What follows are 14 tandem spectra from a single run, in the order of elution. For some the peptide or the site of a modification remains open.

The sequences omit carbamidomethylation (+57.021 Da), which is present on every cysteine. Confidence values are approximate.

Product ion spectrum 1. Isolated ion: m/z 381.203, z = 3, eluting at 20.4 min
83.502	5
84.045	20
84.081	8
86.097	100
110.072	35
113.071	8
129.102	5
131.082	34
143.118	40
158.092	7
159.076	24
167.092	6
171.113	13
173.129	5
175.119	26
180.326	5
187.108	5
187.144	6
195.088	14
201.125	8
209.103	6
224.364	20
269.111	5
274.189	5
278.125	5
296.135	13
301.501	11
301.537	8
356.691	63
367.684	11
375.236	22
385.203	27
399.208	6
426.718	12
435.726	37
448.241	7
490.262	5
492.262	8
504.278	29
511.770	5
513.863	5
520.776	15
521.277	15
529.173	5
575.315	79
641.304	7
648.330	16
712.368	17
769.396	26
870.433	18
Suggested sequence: TGLTGHAETVR
Reliability: 99%
Peak assignments:
mz,ion
175.119,y1
274.189,y2
375.236,y3
504.278,y4
575.315,y5
712.368,y6
356.691,y6^2
769.396,y7
385.203,y7^2
870.433,y8
435.726,y8^2
492.262,y9^2
520.776,y10^2
159.076,b2
158.092,y1-17
426.718,y8-18^2
511.770,y10-18^2
131.082,a2
143.118,GL-28 internal
167.092,GH-28 internal
171.113,GL internal
173.129,TV-28 internal
195.088,GH internal
201.125,TV internal
209.103,HA internal
278.125,TGH-18 internal
296.135,TGH internal
84.045,E-18 immonium
86.097,L/I immonium
110.072,H immonium
521.277,y10^2 isotope

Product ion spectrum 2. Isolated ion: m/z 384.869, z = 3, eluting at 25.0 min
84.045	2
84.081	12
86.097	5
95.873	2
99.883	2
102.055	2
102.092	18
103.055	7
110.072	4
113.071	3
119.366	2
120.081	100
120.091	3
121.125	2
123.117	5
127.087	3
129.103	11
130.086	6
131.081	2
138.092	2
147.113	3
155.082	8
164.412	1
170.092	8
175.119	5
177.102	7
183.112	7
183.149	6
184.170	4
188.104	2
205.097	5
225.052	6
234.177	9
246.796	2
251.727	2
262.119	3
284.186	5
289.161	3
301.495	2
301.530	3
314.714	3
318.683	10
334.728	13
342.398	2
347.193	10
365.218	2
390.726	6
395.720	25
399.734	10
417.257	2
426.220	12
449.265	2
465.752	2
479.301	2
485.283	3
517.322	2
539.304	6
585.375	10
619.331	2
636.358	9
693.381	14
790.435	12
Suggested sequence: FGGTPGPLHNR
Reliability: 99%
Peak assignments:
mz,ion
175.119,y1
289.161,y2
426.220,y3
539.304,y4
636.358,y5
318.683,y5^2
693.381,y6
347.193,y6^2
790.435,y7
395.720,y7^2
205.097,b2
262.119,b3
619.331,y5-17
465.752,y9-18^2
177.102,a2
127.087,PG-28 internal
155.082,PG internal
365.218,PGPL internal
86.097,L/I immonium
110.072,H immonium
120.081,F immonium

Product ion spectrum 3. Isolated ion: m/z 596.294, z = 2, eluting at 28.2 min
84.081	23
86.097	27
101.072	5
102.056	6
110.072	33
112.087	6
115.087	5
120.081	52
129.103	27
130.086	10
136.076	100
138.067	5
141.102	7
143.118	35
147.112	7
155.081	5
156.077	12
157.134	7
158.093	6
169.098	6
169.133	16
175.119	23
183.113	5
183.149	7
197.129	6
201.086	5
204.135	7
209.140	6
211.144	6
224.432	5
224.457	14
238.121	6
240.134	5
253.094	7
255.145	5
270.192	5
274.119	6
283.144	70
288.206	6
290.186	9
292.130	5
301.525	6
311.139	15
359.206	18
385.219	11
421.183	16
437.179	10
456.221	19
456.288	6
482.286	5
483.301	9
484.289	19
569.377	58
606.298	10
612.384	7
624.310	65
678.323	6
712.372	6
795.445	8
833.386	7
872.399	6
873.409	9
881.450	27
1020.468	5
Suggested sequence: YFGSIPAHDGK
Reliability: 99%
Peak assignments:
mz,ion
147.112,y1
204.135,y2
456.221,y4
624.310,y6
881.450,y9
311.139,b2
129.103,y1-18
130.086,y1-17
606.298,y6-18
437.179,b4-18
283.144,a2
141.102,PA-28 internal
169.098,PA internal
183.149,IP-28 internal
211.144,IP internal
253.094,HD internal
274.119,FGS-18 internal
292.130,FGS internal
421.183,PAHD internal
84.081,K-17 immonium
86.097,L/I immonium
110.072,H immonium
120.081,F immonium
136.076,Y immonium

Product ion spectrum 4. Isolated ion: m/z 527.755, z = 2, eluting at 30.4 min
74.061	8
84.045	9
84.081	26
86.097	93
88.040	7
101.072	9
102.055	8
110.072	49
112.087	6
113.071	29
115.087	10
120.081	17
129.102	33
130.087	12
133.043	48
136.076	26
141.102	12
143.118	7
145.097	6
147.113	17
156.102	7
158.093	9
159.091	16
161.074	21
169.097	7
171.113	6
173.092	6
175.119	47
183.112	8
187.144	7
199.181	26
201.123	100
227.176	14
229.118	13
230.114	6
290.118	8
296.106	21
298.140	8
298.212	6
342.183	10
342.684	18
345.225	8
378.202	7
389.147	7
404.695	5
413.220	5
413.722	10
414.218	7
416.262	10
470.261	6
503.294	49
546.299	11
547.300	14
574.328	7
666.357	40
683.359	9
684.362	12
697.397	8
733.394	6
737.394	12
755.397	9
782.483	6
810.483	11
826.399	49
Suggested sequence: DICYSAAVR
Reliability: 99%
Peak assignments:
mz,ion
175.119,y1
345.225,y3
416.262,y4
503.294,y5
666.357,y6
229.118,b2
389.147,b3
158.093,y1-17
404.695,y7-18^2
88.040,a1
201.123,a2
143.118,AV-28 internal
171.113,AV internal
230.114,SAA internal
86.097,L/I immonium
112.087,R-17 immonium
133.043,C(cam) immonium
136.076,Y immonium

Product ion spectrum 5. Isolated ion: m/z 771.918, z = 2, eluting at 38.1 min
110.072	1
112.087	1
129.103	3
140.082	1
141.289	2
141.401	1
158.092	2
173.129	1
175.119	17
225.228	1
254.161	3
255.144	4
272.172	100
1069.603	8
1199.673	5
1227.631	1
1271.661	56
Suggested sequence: SDGVTVAVLTGRDPR
Reliability: 60%
Close rivals: other (40%)
Peak assignments:
mz,ion
175.119,y1
272.172,y2
1271.661,b13
158.092,y1-17
254.161,y2-18
255.144,y2-17
112.087,R-17 immonium

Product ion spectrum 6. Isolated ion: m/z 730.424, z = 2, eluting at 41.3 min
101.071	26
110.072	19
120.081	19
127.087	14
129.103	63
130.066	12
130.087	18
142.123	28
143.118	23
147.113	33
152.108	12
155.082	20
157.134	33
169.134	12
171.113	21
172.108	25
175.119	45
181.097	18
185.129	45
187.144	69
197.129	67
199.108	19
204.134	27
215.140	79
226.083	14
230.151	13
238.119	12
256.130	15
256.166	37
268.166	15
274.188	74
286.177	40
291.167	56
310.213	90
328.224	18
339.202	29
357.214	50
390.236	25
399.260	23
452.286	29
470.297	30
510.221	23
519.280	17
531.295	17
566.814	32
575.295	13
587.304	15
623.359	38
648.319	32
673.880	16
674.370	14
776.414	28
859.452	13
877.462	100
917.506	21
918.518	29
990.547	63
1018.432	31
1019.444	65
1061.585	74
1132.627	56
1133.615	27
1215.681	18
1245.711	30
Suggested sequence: LTLAAITKEEVSGK
Reliability: 99%
Peak assignments:
mz,ion
147.113,y1
204.134,y2
291.167,y3
390.236,y4
519.280,y5
648.319,y6
776.414,y7
877.462,y8
990.547,y9
1061.585,y10
531.295,y10^2
1132.627,y11
566.814,y11^2
1245.711,y12
623.359,y12^2
673.880,y13^2
215.140,b2
328.224,b3
399.260,b4
470.297,b5
129.103,y1-18
130.087,y1-17
859.452,y8-18
197.129,b2-18
310.213,b3-18
452.286,b5-18
187.144,a2
157.134,LA-28 internal
185.129,LA internal
230.151,TK internal
256.166,LAA internal
268.166,TLA-18 internal
286.177,TLA internal
357.214,TLAA internal

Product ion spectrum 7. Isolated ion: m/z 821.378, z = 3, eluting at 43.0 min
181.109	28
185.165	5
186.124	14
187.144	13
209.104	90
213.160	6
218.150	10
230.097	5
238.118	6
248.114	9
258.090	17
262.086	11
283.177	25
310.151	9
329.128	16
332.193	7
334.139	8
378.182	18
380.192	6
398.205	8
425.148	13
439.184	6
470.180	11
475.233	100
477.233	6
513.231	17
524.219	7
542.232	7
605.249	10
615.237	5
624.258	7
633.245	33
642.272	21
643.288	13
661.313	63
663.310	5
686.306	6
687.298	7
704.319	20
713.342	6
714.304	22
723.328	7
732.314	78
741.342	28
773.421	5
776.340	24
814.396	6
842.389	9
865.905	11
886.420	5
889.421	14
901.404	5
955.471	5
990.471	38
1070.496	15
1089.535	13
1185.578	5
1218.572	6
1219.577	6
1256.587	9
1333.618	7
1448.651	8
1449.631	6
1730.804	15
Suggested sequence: HATCYVPGKDDEVTIDWPCAK
Reliability: 99%
Peak assignments:
mz,ion
218.150,y2
378.182,y3
475.233,y4
238.118,y4^2
661.313,y5
776.340,y6
889.421,y7
990.471,y8
1089.535,y9
1218.572,y10
1333.618,y11
1448.651,y12
1730.804,y15
865.905,y15^2
209.104,b2
310.151,b3
470.180,b4
633.245,b5
732.314,b6
687.298,b12^2
901.404,b16^2
615.237,b5-18
714.304,b6-18
181.109,a2
605.249,a5
704.319,a6
186.124,GK internal
230.097,PC-28 internal
258.090,PC internal
262.086,TC internal
283.177,PGK internal
329.128,PCA internal
398.205,PGKD internal
425.148,TCY internal
513.231,PGKDD internal
524.219,TCYV internal
642.272,PGKDDE internal
1219.577,y10 isotope

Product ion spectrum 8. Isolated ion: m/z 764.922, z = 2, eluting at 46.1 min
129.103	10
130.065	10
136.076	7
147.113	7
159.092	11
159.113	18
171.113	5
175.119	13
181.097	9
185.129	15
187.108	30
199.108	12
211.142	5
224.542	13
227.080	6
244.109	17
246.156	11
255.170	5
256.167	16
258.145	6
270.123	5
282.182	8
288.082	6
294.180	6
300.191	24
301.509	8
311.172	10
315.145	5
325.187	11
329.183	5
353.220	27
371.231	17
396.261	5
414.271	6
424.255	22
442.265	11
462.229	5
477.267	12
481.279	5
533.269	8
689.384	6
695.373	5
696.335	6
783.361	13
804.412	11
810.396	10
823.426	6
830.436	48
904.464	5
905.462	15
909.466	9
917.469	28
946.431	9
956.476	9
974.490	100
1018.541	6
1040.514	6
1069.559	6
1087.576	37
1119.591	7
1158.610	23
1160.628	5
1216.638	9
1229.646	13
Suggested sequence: SVLAALGSPTAVSEAR
Reliability: 99%
Peak assignments:
mz,ion
175.119,y1
246.156,y2
462.229,y4
830.436,y8
917.469,y9
974.490,y10
1087.576,y11
1158.610,y12
1229.646,y13
187.108,b2
300.191,b3
371.231,b4
442.265,b5
956.476,y10-18
1069.559,y11-18
282.182,b3-18
353.220,b4-18
424.255,b5-18
159.113,a2
414.271,a5
171.113,LG internal
181.097,PT-18 internal
185.129,LA internal
199.108,PT internal
256.167,LAA internal
258.145,LGS internal
329.183,ALGS internal
Probable second peptide in the scan: LTGLHETAPWNEYSYGVSDR (3+), giving y5 533.269, y6 696.335, y7 783.361, b8 823.426, y8 946.431

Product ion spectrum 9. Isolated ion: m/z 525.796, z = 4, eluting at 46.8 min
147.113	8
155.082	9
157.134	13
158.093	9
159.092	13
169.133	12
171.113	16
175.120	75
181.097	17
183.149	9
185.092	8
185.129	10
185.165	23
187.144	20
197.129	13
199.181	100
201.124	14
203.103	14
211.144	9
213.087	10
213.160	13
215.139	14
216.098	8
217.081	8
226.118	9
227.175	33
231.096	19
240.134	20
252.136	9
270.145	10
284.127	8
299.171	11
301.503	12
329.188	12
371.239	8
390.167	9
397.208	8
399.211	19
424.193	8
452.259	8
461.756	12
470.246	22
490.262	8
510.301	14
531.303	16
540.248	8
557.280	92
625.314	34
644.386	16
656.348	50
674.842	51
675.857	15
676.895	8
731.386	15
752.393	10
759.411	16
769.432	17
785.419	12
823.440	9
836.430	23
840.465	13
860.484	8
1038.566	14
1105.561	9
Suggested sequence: LLTELAAHNVPTALVSASHR
Reliability: 90%
Peak assignments:
mz,ion
175.120,y1
399.211,y3
470.246,y4
557.280,y5
656.348,y6
769.432,y7
840.465,y8
1038.566,y10
227.175,b2
158.093,y1-17
540.248,y5-17
823.440,y8-17
199.181,a2
157.134,LA-28 internal
169.133,VP-28 internal
185.129,LA internal
185.165,LV-28 internal
187.144,LT-28 internal
197.129,VP internal
203.103,TE-28 internal
213.087,TE-18 internal
213.160,LV internal
215.139,LT internal
231.096,TE internal
252.136,PTA-18 internal
270.145,PTA internal

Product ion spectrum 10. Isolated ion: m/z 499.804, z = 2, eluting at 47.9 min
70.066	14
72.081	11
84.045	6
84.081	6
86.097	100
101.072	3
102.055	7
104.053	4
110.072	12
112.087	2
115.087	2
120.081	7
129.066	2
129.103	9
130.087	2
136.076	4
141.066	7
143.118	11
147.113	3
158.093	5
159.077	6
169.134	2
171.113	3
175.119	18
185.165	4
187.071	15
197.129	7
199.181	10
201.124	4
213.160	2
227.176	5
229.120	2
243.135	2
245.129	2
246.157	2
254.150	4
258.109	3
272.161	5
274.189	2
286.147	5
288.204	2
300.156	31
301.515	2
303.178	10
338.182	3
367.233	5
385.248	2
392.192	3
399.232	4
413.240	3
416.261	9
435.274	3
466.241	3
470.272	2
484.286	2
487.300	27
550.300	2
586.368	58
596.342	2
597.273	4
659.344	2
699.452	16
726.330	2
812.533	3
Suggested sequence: ADLIVALGAR
Reliability: 99%
Peak assignments:
mz,ion
175.119,y1
246.157,y2
303.178,y3
416.261,y4
487.300,y5
586.368,y6
699.452,y7
812.533,y8
187.071,b2
300.156,b3
413.240,b4
158.093,y1-17
399.232,y4-17
470.272,y5-17
159.077,a2
272.161,a3
101.072,GA-28 internal
129.066,GA internal
143.118,VA-28 internal
171.113,VA internal
185.165,IV-28 internal
199.181,LI-28 internal
201.124,DL-28 internal
213.160,IV internal
227.176,LI internal
229.120,DL internal
72.081,V immonium
86.097,L/I immonium
112.087,R-17 immonium

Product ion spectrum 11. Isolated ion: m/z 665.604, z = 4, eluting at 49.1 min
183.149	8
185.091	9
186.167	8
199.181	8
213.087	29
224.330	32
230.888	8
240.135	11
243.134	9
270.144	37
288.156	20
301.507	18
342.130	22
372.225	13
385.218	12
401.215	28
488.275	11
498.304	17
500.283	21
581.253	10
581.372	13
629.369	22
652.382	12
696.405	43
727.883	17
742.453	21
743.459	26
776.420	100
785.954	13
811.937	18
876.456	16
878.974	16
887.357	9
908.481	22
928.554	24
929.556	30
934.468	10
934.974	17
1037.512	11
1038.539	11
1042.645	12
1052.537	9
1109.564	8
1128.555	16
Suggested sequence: DLRLPTPDEAPLGRPAPAYEVPER
Reliability: 90%
Peak assignments:
mz,ion
401.215,y3
500.283,y4
1128.555,y10
727.883,y13^2
776.420,y14^2
811.937,y15^2
876.456,y16^2
385.218,b3
498.304,b4
696.405,b6
908.481,b8
1037.512,b9
240.135,APA internal
342.130,PDE internal

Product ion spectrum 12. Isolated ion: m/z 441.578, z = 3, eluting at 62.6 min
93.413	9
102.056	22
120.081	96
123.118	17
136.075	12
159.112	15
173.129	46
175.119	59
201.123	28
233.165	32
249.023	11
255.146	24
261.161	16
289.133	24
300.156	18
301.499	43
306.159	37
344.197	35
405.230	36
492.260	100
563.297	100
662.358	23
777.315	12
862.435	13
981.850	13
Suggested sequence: FLTVAEVASVMR
Reliability: 99%
Peak assignments:
mz,ion
175.119,y1
306.159,y2
405.230,y3
492.260,y4
563.297,y5
662.358,y6
862.435,y8
261.161,b2
289.133,y2-17
344.197,b3-18
233.165,a2
173.129,TV-28 internal
201.123,TV internal
300.156,VAE internal
102.056,E immonium
120.081,F immonium

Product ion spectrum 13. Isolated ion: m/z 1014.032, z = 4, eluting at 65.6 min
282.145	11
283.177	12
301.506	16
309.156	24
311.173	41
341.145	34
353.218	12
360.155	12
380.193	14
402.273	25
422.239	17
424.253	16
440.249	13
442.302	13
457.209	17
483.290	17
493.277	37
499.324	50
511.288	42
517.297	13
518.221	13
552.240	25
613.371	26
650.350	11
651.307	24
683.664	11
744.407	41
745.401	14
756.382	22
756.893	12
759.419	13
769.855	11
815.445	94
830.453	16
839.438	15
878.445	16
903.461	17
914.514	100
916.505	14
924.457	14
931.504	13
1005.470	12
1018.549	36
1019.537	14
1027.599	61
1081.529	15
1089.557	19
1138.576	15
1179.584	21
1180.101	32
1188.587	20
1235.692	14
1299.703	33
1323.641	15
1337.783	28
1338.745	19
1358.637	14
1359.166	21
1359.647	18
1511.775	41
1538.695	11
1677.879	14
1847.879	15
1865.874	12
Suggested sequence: APAGTLPGVSSFQLHFADHDILTPGDAPNVLVAMNPAALK
Reliability: 90%
Peak assignments:
mz,ion
402.273,y4
499.324,y5
613.371,y6
744.407,y7
815.445,y8
914.514,y9
1027.599,y10
1337.783,y13
1677.879,y17
839.438,y17^2
511.288,b6
683.664,b20^3
1081.529,b21^2
1188.587,b23^2
830.453,y17-18^2
380.193,b5-18
493.277,b6-18
1179.584,b23-18^2
1180.101,b23-17^2
483.290,a6
311.173,PNV internal
341.145,PGDA internal
353.218,PAAL internal
424.253,PNVL internal
440.249,PAGTL internal
552.240,PGDAPN internal
Probable second peptide in the scan: SGEPFPDPISVGYM[+15.9949]YILK (2+), giving b5 518.221, y7 903.461, y11 1299.703, y13 1511.775

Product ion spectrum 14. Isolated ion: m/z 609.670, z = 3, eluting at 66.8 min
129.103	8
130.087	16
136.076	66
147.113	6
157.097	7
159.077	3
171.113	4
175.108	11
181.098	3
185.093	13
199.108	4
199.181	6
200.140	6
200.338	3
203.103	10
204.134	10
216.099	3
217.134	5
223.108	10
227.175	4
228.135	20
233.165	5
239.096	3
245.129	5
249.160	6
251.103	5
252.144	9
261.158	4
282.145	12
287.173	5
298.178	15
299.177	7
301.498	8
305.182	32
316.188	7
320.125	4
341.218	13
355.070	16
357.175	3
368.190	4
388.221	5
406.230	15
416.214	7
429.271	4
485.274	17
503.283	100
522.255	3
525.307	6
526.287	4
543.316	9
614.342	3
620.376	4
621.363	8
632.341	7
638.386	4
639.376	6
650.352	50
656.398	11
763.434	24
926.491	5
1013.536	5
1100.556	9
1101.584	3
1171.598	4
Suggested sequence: TTLLNLASSYLFPTTGK
Reliability: 99%
Peak assignments:
mz,ion
147.113,y1
204.134,y2
305.182,y3
406.230,y4
503.283,y5
252.144,y5^2
650.352,y6
763.434,y7
926.491,y8
1013.536,y9
1100.556,y10
1171.598,y11
203.103,b2
316.188,b3
429.271,b4
543.316,b5
656.398,b6
129.103,y1-18
130.087,y1-17
287.173,y3-18
388.221,y4-18
485.274,y5-18
632.341,y6-18
185.093,b2-18
298.178,b3-18
525.307,b5-18
526.287,b5-17
638.386,b6-18
639.376,b6-17
175.108,a2
159.077,AS internal
171.113,PT-28 internal
181.098,PT-18 internal
199.108,PT internal
199.181,LL-28 internal
200.140,LN-28 internal
217.134,FP-28 internal
223.108,SY-28 internal
227.175,LL internal
228.135,LN internal
233.165,LF-28 internal
245.129,FP internal
251.103,SY internal
261.158,LF internal
341.218,LLN internal
357.175,PTTG internal
136.076,Y immonium

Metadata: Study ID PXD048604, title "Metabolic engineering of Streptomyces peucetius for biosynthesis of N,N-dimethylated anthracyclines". The specimen is from Streptomyces peucetius subsp. caesius. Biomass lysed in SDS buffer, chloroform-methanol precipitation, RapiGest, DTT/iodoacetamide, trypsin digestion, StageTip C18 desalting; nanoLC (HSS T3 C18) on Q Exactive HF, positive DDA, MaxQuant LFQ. Cleaved with trypsin. Measured on Q Exactive HF (HCD).